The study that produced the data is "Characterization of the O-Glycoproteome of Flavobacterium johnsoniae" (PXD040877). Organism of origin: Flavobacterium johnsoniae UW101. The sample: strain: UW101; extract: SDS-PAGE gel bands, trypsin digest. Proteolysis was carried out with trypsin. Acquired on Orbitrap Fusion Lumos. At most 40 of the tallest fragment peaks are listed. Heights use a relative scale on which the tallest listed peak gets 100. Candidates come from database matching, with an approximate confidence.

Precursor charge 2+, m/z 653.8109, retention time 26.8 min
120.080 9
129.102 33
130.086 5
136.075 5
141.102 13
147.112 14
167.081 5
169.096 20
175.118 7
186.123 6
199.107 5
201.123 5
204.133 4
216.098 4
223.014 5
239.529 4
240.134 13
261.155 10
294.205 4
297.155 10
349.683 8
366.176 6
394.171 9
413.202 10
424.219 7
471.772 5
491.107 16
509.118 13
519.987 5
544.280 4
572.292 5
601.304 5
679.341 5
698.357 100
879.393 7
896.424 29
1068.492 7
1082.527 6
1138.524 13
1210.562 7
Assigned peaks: 120.08 = Imm-F, 129.10 = y_1-H2O, 130.09 = y_1-NH3, 136.08 = Imm-Y, 141.10 = a_2, 147.11 = y_1, 169.10 = b_2, 186.12 = y_2-H2O, 204.13 = y_2, 240.13 = b_3, 261.16 = y_3, 297.16 = b_4, 394.17 = b_5-NH3, 424.22 = y_4, 879.39 = y_8-NH3, 896.42 = y_8, 1138.52 = y_11
Peptide candidates:
- PAAGNPNNFYGGK	near certain, 99%
Mass error: -2.3 ppm | Organism: Flavobacterium johnsoniae | Measured neutral mass: 1305.607 Da | Termini: one end was not made by the enzyme | Order taken from the database: P1-A2, P6-F9